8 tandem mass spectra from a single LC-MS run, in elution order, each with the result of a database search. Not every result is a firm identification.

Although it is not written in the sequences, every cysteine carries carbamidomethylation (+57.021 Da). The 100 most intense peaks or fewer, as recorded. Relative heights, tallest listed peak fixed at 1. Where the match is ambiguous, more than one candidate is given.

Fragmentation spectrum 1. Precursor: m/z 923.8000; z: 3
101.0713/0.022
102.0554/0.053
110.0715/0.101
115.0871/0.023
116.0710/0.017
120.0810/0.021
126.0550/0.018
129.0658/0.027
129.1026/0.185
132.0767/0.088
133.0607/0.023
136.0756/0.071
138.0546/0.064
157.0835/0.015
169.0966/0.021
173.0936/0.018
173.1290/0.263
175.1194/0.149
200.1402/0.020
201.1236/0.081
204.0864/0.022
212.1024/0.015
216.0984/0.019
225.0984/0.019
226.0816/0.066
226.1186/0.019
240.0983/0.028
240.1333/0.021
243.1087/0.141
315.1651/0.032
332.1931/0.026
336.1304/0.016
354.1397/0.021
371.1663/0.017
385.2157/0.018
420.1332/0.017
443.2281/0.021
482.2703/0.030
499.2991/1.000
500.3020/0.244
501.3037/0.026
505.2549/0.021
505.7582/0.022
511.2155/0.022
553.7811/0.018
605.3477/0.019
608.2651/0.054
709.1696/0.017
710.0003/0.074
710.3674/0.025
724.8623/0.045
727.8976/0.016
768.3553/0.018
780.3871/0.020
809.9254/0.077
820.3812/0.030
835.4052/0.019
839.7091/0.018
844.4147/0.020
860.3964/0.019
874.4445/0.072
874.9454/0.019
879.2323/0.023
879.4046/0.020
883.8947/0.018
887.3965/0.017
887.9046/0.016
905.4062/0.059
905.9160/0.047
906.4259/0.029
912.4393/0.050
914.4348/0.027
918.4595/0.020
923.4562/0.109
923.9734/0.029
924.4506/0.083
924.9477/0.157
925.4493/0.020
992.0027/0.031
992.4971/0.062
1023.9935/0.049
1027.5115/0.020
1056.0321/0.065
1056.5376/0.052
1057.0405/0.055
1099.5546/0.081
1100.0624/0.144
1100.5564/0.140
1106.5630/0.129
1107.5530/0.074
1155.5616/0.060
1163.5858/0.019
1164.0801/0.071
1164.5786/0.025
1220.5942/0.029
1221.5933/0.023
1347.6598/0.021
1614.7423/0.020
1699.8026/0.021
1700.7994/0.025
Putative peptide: SINQQSGAHVELQRNPPPNSDPNLR selected as M+1
Certainty: 85%
Matched peaks:
| m/z | ion |
|---|---|
| 101.07 | imm Q |
| 102.06 | imm E |
| 110.07 | imm H |
| 129.07 | internal GA |
| 173.13 | a2 |
| 175.12 | y1 |
| 201.12 | b2 |
| 212.10 | internal NP |
| 216.10 | internal QS |
| 243.11 | internal NQ |
| 315.17 | b3 |
| 371.17 | internal NQQ |
| 385.22 | y3-NH3 |
| 443.23 | b4 |
| 482.27 | y4-NH3 |
| 499.30 | y4 |
| 500.30 | y4 13C |
| 501.30 | y4 13C2 |
| 505.25 | y9++ |
| 505.76 | y9++ 13C |
| 511.22 | internal PPNSD |
| 553.78 | y10++ |
| 608.27 | internal PPPNSD |
| 768.36 | b8-H2O |
| 905.41 | b9-H2O |
| 912.44 | y8 |
| 923.46 | parent+++ |
| 992.00 | y17++ |
| 992.50 | y9-NH3 |
| 1027.51 | y18++ |
| 1056.03 | y19++ |
| 1056.54 | y19++ 13C |
| 1057.04 | y19++ 13C2 |
| 1099.55 | y20++ |
| 1100.06 | y20++ 13C |
| 1100.56 | y20++ 13C2 |
| 1106.56 | y10 |
| 1163.59 | y21++ |
| 1164.08 | y21++ 13C |
| 1164.58 | y21++ 13C2 |
| 1220.59 | y11 |
| 1221.59 | y11 13C |

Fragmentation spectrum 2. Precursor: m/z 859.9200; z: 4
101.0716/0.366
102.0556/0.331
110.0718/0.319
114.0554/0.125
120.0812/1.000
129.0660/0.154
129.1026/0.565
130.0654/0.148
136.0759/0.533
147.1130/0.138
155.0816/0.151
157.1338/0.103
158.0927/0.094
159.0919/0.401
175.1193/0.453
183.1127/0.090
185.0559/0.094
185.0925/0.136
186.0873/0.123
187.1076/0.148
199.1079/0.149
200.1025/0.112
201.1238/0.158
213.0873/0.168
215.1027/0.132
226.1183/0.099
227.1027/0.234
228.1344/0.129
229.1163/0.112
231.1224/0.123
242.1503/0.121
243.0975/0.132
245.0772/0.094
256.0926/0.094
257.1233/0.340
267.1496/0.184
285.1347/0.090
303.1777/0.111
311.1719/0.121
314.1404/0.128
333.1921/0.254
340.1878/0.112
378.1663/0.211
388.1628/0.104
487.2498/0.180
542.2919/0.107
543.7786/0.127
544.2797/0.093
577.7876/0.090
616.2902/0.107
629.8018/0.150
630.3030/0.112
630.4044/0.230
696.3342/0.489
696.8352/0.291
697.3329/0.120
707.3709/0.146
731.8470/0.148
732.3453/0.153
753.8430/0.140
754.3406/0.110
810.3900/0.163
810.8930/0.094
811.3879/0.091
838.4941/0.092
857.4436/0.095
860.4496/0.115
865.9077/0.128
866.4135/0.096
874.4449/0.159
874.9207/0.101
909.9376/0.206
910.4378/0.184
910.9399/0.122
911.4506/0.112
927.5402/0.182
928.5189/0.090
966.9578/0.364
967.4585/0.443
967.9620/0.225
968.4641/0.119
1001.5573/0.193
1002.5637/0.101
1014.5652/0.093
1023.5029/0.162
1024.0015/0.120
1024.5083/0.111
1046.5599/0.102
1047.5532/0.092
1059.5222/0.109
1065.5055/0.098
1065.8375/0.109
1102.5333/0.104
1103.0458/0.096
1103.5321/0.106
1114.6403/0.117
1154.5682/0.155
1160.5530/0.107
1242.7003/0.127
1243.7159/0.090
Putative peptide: FFKHFPELADSAINAQLDLCEDEDVSIRR selected as M+1
Certainty: 90%
Matched peaks:
| m/z | ion |
|---|---|
| 101.07 | imm Q |
| 102.06 | imm E |
| 110.07 | imm H |
| 120.08 | imm F |
| 158.09 | y1-NH3 |
| 175.12 | y1 |
| 267.15 | a2 |
| 340.19 | internal PEL |
| 542.29 | b4-H2O |
| 630.40 | y5 |
| 696.33 | y11++ |
| 696.84 | y11++ 13C |
| 697.33 | y11++ 13C2 |
| 707.37 | b5 |
| 753.84 | y12++ |
| 754.34 | y12++ 13C |
| 810.39 | y13++ |
| 810.89 | y13++ 13C |
| 811.39 | y13++ 13C2 |
| 857.44 | y7-NH3 |
| 865.91 | y14-NH3++ |
| 866.41 | y14-NH3++ 13C |
| 909.94 | y15++ |
| 910.44 | y15++ 13C |
| 910.94 | y15++ 13C2 |
| 966.96 | y16++ |
| 967.46 | y16++ 13C |
| 967.96 | y16++ 13C2 |
| 968.46 | y16++ 13C3 |
| 1023.50 | y17++ |
| 1024.00 | y17++ 13C |
| 1024.51 | y17++ 13C2 |
| 1102.53 | y19++ |

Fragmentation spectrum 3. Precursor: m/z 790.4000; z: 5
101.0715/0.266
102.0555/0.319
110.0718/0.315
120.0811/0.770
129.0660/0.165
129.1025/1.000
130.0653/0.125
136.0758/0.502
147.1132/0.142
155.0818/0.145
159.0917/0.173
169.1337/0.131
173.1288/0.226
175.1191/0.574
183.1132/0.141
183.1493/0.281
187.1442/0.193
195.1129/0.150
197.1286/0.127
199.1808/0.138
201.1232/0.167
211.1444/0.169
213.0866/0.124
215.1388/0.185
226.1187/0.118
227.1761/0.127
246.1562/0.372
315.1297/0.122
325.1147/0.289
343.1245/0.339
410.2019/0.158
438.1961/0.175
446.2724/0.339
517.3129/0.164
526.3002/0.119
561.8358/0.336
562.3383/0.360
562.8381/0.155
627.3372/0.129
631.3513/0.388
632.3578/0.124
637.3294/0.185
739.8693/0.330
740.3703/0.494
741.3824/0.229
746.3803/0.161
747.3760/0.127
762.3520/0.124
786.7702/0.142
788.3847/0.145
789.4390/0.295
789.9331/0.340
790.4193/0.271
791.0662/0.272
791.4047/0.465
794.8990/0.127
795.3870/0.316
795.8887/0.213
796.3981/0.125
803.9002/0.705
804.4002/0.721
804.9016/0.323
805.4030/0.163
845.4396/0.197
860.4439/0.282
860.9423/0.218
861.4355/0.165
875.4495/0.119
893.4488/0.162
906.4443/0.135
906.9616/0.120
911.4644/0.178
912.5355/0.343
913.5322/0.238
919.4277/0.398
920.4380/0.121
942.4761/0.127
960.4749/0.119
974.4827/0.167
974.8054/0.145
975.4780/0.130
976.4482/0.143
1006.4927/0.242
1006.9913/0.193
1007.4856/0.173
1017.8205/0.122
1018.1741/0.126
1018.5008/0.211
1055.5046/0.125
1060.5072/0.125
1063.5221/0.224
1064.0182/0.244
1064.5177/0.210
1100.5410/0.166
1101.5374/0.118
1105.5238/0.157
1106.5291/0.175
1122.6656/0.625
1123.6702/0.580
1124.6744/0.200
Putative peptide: LREKLQEEMLQREEAENTLQSFRQDVDNASLAR selected as M+1
Certainty: 90%
Matched peaks:
| m/z | ion |
|---|---|
| 101.07 | imm Q |
| 102.06 | imm E |
| 120.08 | imm F |
| 175.12 | y1 |
| 246.16 | y2 |
| 315.13 | internal AEN |
| 446.27 | y4 |
| 517.31 | y5 |
| 627.34 | b10-NH3++ |
| 631.35 | y6 |
| 632.36 | y6 13C |
| 739.87 | y13++ |
| 740.37 | y13++ 13C |
| 746.38 | y7 |
| 794.90 | y14-H2O++ |
| 795.39 | y14-NH3++ |
| 795.89 | y14-NH3++ 13C |
| 803.90 | y14++ |
| 804.40 | y14++ 13C |
| 804.90 | y14++ 13C2 |
| 805.40 | y14++ 13C3 |
| 845.44 | y8 |
| 860.44 | y15++ |
| 860.94 | y15++ 13C |
| 906.96 | b14++ |
| 942.48 | b15++ |
| 960.47 | y9 |
| 974.48 | y25+++ |
| 1055.50 | b17-NH3++ |
| 1060.51 | y27+++ |

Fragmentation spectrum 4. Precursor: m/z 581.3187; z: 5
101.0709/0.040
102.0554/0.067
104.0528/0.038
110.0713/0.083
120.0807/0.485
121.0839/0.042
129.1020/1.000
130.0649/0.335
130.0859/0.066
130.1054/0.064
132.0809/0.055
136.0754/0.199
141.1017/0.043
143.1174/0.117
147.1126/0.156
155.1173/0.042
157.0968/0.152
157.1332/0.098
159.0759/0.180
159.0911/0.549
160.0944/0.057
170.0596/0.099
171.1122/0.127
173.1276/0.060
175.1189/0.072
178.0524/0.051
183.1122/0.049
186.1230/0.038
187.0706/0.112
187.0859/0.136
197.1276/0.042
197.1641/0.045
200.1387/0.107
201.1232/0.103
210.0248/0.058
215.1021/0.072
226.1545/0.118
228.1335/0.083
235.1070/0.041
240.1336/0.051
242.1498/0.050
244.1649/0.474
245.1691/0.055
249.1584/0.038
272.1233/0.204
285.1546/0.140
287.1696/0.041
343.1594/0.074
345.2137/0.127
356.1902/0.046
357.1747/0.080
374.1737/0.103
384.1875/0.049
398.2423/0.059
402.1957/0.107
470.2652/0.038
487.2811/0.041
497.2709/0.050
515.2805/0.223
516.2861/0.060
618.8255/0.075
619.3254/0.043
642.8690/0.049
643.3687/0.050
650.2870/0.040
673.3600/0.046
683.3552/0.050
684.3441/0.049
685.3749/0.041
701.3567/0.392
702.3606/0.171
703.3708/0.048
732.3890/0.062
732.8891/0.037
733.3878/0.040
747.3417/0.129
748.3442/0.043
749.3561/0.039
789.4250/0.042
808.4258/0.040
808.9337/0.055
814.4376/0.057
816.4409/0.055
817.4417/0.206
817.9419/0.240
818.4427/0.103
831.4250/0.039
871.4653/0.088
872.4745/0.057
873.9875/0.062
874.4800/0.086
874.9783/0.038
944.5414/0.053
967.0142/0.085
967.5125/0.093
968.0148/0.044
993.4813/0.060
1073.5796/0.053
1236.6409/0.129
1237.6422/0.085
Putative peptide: KGTDLWLGVDALGLNIYEKDDKLTPK
Certainty: 99%
Matched peaks:
| m/z | ion |
|---|---|
| 102.06 | imm E |
| 129.10 | y1-H2O |
| 130.09 | y1-NH3 |
| 130.11 | y1-H2O 13C |
| 136.08 | imm Y |
| 147.11 | y1 |
| 159.09 | imm W |
| 160.09 | imm W 13C |
| 186.12 | b2 |
| 226.15 | y2-H2O |
| 242.15 | internal ALG |
| 244.16 | y2 |
| 245.17 | y2 13C |
| 272.12 | internal GVD |
| 285.15 | internal GLN |
| 287.17 | b3 |
| 343.16 | internal GVDA |
| 345.21 | y3 |
| 357.17 | internal DALG |
| 384.19 | b4-H2O |
| 402.20 | b4 |
| 497.27 | b5-H2O |
| 515.28 | b5 |
| 516.29 | b5 13C |
| 618.83 | y10++ |
| 619.33 | y10++ 13C |
| 673.36 | a6 |
| 683.36 | b6-H2O |
| 701.36 | b6 |
| 702.36 | b6 13C |
| 732.39 | y12++ |
| 732.89 | y12++ 13C |
| 733.39 | y12++ 13C2 |
| 808.43 | y14-H2O++ |
| 808.93 | y14-NH3++ |
| 814.44 | b7 |
| 816.44 | y7 |
| 817.44 | y14++ |
| 817.94 | y14++ 13C |
| 818.44 | y14++ 13C2 |
| 871.47 | b8 |
| 872.47 | b8 13C |
| 873.99 | y15++ |
| 944.54 | y8 |
| 967.01 | y17++ |
| 967.51 | y17++ 13C |
| 968.01 | y17++ 13C2 |
| 1073.58 | y9 |
| 1236.64 | y10 |
| 1237.64 | y10 13C |

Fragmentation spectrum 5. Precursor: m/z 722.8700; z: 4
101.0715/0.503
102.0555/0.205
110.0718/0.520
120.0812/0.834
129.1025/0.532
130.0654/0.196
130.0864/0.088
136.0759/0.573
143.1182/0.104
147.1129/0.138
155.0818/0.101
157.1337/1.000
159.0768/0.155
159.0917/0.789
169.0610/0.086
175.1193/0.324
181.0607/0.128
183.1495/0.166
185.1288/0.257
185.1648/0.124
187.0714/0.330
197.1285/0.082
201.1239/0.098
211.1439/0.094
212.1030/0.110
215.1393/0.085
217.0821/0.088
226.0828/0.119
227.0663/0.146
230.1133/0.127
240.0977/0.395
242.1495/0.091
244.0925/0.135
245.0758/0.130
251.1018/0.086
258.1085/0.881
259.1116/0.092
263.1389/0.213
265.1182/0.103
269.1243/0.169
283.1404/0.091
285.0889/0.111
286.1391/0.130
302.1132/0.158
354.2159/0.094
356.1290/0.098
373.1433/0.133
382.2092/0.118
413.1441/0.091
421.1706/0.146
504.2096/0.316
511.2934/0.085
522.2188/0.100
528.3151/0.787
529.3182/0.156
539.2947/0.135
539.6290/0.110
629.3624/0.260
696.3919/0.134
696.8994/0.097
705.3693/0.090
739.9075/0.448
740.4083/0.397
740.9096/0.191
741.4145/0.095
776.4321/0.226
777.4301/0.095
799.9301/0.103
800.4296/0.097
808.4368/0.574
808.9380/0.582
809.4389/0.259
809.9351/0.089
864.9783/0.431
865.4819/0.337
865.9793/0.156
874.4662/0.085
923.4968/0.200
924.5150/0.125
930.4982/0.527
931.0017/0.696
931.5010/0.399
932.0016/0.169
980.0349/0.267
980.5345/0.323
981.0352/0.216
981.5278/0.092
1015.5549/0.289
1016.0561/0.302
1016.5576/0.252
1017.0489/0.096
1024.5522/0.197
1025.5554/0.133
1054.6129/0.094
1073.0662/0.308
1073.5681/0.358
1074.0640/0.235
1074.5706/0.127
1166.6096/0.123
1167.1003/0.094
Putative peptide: ALQDEWDAVMLHSFTLRQQLQTTR selected as M+1
Certainty: 90%
Matched peaks:
| m/z | ion |
|---|---|
| 101.07 | imm Q |
| 102.06 | imm E |
| 110.07 | imm H |
| 120.08 | imm F |
| 157.13 | a2 |
| 159.09 | imm W |
| 175.12 | y1 |
| 185.13 | b2 |
| 286.14 | internal DAV |
| 539.29 | y13+++ |
| 539.63 | y13+++ 13C |
| 696.39 | y11++ |
| 696.90 | y11++ 13C |
| 739.91 | y12++ |
| 740.41 | y12++ 13C |
| 740.91 | y12++ 13C2 |
| 741.41 | y12++ 13C3 |
| 799.93 | y13-NH3++ |
| 800.43 | y13-NH3++ 13C |
| 808.44 | y13++ |
| 808.94 | y13++ 13C |
| 809.44 | y13++ 13C2 |
| 809.94 | y13++ 13C3 |
| 864.98 | y14++ |
| 865.48 | y14++ 13C |
| 865.98 | y14++ 13C2 |
| 930.50 | y15++ |
| 931.00 | y15++ 13C |
| 931.50 | y15++ 13C2 |
| 932.00 | y15++ 13C3 |
| 980.03 | y16++ |
| 980.53 | y16++ 13C |
| 981.04 | y16++ 13C2 |
| 1015.55 | y17++ |
| 1016.06 | y17++ 13C |
| 1016.56 | y17++ 13C2 |
| 1073.07 | y18++ |
| 1073.57 | y18++ 13C |
| 1074.06 | y18++ 13C2 |
| 1074.57 | y18++ 13C3 |

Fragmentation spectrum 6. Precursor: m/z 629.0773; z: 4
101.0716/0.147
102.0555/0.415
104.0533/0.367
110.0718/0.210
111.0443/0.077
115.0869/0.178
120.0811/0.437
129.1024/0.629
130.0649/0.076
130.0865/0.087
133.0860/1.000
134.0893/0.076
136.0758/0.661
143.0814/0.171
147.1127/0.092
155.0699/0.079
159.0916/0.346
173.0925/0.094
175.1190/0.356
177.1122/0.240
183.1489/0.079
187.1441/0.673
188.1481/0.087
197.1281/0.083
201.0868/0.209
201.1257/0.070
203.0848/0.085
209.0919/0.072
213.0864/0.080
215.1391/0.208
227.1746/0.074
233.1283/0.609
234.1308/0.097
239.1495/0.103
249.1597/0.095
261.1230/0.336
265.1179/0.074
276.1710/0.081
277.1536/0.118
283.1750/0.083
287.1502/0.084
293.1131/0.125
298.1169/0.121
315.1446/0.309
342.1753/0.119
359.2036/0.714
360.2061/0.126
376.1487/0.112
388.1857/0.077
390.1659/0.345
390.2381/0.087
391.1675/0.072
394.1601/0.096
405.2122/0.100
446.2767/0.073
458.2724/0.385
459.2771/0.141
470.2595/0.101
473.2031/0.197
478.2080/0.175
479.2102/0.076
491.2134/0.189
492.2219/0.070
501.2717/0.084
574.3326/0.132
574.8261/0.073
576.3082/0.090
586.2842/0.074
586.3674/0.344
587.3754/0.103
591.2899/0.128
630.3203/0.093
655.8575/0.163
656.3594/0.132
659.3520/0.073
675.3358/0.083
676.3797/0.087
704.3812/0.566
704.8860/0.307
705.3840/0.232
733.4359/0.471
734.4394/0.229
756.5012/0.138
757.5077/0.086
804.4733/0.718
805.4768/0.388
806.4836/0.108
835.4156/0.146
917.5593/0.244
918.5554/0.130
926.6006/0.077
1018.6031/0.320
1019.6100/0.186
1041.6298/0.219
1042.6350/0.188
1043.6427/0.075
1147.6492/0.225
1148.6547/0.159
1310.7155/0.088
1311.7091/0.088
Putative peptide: WQYLLMAAEPYETIAFKVPSR
Certainty: 99%
Matched peaks:
| m/z | ion |
|---|---|
| 101.07 | imm Q |
| 102.06 | imm E |
| 104.05 | imm M |
| 115.09 | internal AA-CO |
| 120.08 | imm F |
| 136.08 | imm Y |
| 143.08 | internal AA |
| 159.09 | imm W |
| 173.09 | internal AE-CO |
| 175.12 | y1 |
| 187.14 | internal TI-CO |
| 188.15 | internal TI-CO 13C |
| 197.13 | internal VP |
| 201.09 | internal AE |
| 203.08 | internal MA |
| 215.14 | internal TI |
| 227.17 | internal LL |
| 233.13 | internal PY-CO |
| 234.13 | internal PY-CO 13C |
| 249.16 | internal YL-CO |
| 261.12 | internal PY |
| 265.12 | internal YE-CO |
| 276.17 | internal FK |
| 277.15 | internal YL |
| 287.15 | a2 |
| 293.11 | internal YE |
| 298.12 | b2-NH3 |
| 315.14 | b2 |
| 342.18 | y3-NH3 |
| 359.20 | y3 |
| 360.21 | y3 13C |
| 376.15 | internal YET-H2O |
| 390.17 | internal EPY |
| 390.24 | internal YLL |
| 391.17 | internal EPY 13C |
| 394.16 | internal YET |
| 405.21 | internal QYL |
| 446.28 | internal AFKV |
| 458.27 | y4 |
| 459.28 | y4 13C |
| 478.21 | b3 |
| 479.21 | b3 13C |
| 491.21 | internal PYET |
| 574.33 | y10++ |
| 586.37 | y5 |
| 587.38 | y5 13C |
| 591.29 | b4 |
| 655.86 | y11++ |
| 656.36 | y11++ 13C |
| 675.34 | internal PYETIA |
| 676.38 | a5 |
| 704.38 | b5 |
| 705.38 | b5 13C |
| 733.44 | y6 |
| 734.44 | y6 13C |
| 804.47 | y7 |
| 805.48 | y7 13C |
| 806.48 | y7 13C2 |
| 835.42 | b6 |
| 917.56 | y8 |
| 918.56 | y8 13C |
| 1018.60 | y9 |
| 1019.61 | y9 13C |
| 1147.65 | y10 |
| 1148.65 | y10 13C |
| 1310.72 | y11 |
| 1311.71 | y11 13C |

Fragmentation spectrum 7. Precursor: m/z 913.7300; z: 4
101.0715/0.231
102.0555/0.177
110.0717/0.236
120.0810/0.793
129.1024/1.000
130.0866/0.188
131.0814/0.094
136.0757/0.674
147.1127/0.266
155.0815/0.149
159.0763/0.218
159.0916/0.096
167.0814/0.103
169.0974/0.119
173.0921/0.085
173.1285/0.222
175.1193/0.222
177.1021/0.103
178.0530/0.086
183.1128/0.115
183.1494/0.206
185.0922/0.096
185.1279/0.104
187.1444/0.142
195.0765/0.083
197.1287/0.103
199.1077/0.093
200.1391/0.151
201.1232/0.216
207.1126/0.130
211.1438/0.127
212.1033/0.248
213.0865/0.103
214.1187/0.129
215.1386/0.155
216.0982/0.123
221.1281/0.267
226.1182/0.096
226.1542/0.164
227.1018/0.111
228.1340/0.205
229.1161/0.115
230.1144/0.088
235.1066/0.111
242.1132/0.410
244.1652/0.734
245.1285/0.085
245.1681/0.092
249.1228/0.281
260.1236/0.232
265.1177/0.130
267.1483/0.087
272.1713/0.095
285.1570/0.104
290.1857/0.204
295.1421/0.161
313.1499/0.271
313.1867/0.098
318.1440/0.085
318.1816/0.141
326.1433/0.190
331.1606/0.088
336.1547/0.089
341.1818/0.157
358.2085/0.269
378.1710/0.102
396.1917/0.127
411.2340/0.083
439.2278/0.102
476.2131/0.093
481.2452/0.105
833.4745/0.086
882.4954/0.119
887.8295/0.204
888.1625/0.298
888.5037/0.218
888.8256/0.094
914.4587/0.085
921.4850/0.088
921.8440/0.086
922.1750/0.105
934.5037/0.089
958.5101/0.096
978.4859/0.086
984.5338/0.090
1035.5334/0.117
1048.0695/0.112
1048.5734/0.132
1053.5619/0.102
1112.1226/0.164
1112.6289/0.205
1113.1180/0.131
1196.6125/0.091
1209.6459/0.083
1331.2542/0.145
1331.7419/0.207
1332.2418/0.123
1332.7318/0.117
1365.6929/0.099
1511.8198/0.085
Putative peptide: TGTAYTFFTPN(deam)NIKQVSDLISVLREANQAINPK
Certainty: 45%
Close rivals: TGTAYTFFTPNN(deam)IKQVSDLISVLREANQAINPK, 40%
Same sequence; the site is what is uncertain.
Matched peaks under the best match:
| m/z | ion |
|---|---|
| 101.07 | imm Q |
| 102.06 | imm E |
| 120.08 | imm F |
| 129.10 | y1-H2O |
| 130.09 | y1-NH3 |
| 131.08 | a2 |
| 136.08 | imm Y |
| 147.11 | y1 |
| 159.08 | b2 |
| 212.10 | internal GTA-H2O |
| 226.15 | y2-H2O |
| 230.11 | internal GTA |
| 242.11 | b3-H2O |
| 244.17 | y2 |
| 245.17 | y2 13C |
| 260.12 | b3 |
| 313.15 | b4-H2O |
| 313.19 | internal QAI |
| 318.14 | internal TAY-H2O |
| 331.16 | b4 |
| 336.15 | internal TAY |
| 341.18 | y3-NH3 |
| 358.21 | y3 |
| 396.19 | internal TFF |
| 476.21 | b5-H2O |
| 833.47 | y15++ |
| 882.50 | y16-NH3++ |
| 921.84 | y25+++ |
| 922.18 | y25+++ 13C |
| 934.50 | y17++ |
| 1048.07 | y19++ |
| 1048.57 | y19++ 13C |
| 1053.56 | y28+++ |
| 1112.12 | y20++ |
| 1112.63 | y20++ 13C |

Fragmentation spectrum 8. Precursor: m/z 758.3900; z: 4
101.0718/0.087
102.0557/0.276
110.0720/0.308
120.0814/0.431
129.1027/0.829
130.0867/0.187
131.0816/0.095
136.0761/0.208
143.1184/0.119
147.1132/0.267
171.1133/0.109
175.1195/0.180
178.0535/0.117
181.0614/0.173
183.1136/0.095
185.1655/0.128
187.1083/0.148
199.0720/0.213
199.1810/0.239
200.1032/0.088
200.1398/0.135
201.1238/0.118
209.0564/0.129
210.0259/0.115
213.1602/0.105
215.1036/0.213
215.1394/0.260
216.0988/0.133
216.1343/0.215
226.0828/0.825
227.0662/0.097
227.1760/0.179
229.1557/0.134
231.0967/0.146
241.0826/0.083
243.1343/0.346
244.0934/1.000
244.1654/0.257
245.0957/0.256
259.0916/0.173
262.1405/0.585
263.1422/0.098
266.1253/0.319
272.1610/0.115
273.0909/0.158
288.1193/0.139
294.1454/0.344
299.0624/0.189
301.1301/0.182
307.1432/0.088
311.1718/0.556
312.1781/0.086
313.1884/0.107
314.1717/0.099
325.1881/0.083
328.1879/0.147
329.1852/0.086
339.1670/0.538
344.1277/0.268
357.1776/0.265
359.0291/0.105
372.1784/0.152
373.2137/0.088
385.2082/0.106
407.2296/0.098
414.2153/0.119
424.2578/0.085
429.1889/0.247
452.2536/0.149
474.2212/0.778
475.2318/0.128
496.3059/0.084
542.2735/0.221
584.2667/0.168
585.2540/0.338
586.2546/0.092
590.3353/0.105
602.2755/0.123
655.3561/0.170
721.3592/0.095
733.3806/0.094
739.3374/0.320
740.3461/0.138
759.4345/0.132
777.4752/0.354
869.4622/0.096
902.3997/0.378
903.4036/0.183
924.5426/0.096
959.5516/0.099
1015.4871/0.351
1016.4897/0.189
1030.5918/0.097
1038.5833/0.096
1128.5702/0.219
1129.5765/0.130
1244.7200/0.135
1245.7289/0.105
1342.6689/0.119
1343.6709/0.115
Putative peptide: ENILEEFSKVTEGLVDVILYHQPDDK
Certainty: 99%
Matched peaks:
| m/z | ion |
|---|---|
| 101.07 | imm Q |
| 102.06 | a1 |
| 110.07 | imm H |
| 120.08 | imm F |
| 129.10 | y1-H2O |
| 130.09 | y1-NH3 |
| 136.08 | imm Y |
| 143.12 | internal GL-CO |
| 147.11 | y1 |
| 171.11 | internal GL |
| 183.11 | internal VT-H2O |
| 185.17 | internal LV-CO |
| 187.11 | internal VD-CO |
| 199.18 | internal IL-CO |
| 201.12 | internal VT |
| 213.16 | internal LV |
| 215.10 | internal VD |
| 215.14 | internal LE-CO |
| 216.10 | a2 |
| 216.13 | internal SK |
| 226.08 | b2-H2O |
| 227.07 | b2-NH3 |
| 227.18 | internal IL |
| 231.10 | internal TE |
| 241.08 | internal EE-H2O |
| 243.13 | internal LE |
| 244.09 | b2 |
| 245.10 | b2 13C |
| 259.09 | internal EE |
| 262.14 | y2 |
| 263.14 | y2 13C |
| 266.13 | internal HQ |
| 288.12 | internal TEG |
| 301.13 | internal YH |
| 314.17 | internal VDV |
| 328.19 | internal LVD |
| 329.19 | a3 |
| 339.17 | y8+++ |
| 357.18 | b3 |
| 372.18 | internal LEE |
| 385.21 | internal GLVD |
| 414.22 | internal LYH |
| 429.19 | internal YHQ |
| 452.25 | b4-H2O |
| 474.22 | y4 |
| 542.27 | internal LYHQ |
| 584.27 | y5-H2O |
| 585.25 | y5-NH3 |
| 586.25 | y5-NH3 13C |
| 602.28 | y5 |
| 739.34 | y6 |
| 740.35 | y6 13C |
| 902.40 | y7 |
| 903.40 | y7 13C |
| 1015.49 | y8 |
| 1016.49 | y8 13C |
| 1128.57 | y9 |
| 1129.58 | y9 13C |
| 1342.67 | y11 |
| 1343.67 | y11 13C |

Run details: Species of origin: Homo sapiens. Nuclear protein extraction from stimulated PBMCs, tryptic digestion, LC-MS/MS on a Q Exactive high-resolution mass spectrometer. Sample conditions: material: peripheral blood mononuclear cells; treatment: inflammatory stimulation; extract: nuclear proteins; method: Q Exactive LC-MS/MS. Proteolysis: trypsin. The peptide ions were fragmented by HCD.